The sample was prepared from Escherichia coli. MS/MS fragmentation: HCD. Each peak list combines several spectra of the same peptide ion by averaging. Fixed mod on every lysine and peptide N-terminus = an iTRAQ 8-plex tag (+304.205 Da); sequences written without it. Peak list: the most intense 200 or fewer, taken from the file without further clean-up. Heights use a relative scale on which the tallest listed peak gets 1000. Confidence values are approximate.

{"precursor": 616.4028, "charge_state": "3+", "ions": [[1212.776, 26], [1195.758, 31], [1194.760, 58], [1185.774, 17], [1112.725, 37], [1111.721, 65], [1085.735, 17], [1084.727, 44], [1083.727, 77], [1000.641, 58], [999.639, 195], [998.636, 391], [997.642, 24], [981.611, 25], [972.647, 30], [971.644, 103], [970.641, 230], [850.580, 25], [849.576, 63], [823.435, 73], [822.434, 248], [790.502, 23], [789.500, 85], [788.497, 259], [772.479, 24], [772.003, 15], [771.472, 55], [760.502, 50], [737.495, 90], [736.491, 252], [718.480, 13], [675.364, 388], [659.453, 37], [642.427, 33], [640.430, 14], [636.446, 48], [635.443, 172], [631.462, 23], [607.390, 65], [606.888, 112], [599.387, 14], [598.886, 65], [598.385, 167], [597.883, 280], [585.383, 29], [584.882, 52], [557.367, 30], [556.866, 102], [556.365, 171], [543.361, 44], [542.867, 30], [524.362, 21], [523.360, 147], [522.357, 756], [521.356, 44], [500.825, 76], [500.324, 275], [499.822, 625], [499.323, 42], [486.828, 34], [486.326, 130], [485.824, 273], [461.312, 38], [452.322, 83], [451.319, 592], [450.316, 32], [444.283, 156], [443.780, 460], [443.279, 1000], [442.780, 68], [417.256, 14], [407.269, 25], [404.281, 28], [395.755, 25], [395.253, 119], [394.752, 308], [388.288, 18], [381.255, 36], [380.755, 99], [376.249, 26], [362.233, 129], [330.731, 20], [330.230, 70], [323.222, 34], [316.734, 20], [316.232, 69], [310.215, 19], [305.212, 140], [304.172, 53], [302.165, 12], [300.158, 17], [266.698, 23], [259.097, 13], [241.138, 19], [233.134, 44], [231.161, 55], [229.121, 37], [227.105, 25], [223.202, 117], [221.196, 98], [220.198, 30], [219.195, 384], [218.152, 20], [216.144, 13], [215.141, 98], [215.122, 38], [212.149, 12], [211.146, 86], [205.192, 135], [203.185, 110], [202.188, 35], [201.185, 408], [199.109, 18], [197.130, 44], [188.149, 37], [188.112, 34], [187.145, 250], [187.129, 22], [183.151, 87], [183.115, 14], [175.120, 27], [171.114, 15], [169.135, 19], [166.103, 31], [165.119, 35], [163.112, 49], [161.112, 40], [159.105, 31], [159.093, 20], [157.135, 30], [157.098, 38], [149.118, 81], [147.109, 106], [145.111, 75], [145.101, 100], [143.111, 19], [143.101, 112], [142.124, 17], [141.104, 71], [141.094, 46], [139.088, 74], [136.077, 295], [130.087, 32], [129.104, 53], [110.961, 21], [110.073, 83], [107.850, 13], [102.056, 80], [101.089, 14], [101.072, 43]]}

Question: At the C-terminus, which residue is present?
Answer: It is lysine (K).

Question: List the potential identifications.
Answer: RVVEPLITLAK 0.99

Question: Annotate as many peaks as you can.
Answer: y1 (451.319); y2 (522.357); y3 (635.443); y4 (736.491); y5 (849.576); b1 (461.312); b1²⁺ (231.161); b3 (659.453); b3²⁺ (330.230); b4 (788.497); b4²⁺ (394.752); b5²⁺ (443.279); b6 (998.636); b6²⁺ (499.822); b7 (1111.721); b7²⁺ (556.365); b8 (1212.776); b8²⁺ (606.888); y4-H2O (718.480); y7-H2O²⁺ (521.356); b2-NH3 (543.361); b3-NH3 (642.427); b4-NH3 (771.472); b6-NH3 (981.611); b8-H2O (1194.760); b8-H2O²⁺ (597.883); a3 (631.462); a4 (760.502); a6 (970.641); a7 (1083.727); internal PL-CO (183.151); internal IT-CO (187.145); internal IT-H2O (197.130); internal EP-CO (199.109); internal PL (211.146); internal IT (215.141); internal EP (227.105); internal VE (229.121); imm. E (102.056); cleaved tag (305.212); internal IT-CO+i (188.149); internal PL+i (212.149); internal IT+i (216.144); b3²⁺+i (330.731); b4²⁺+i (395.253); b4²⁺+2i (395.755); b5²⁺+i (443.780); b5²⁺+2i (444.283); y1+i (452.322); b6²⁺+i (500.324); b6²⁺+2i (500.825); y2+i (523.360); y2+2i (524.362); b7²⁺+i (556.866); b7²⁺+2i (557.367); b8-H2O²⁺+i (598.385); b8-H2O²⁺+2i (598.886); b8-H2O²⁺+3i (599.387); b8²⁺+i (607.390); y3+i (636.446); y4+i (737.495); b4-NH3+i (772.479); b4+i (789.500); b4+2i (790.502); y5+i (850.580); a6+i (971.644); a6+2i (972.647); b6+i (999.639); b6+2i (1000.641); a7+i (1084.727); a7+2i (1085.735); b7+i (1112.725); b8-H2O+i (1195.758)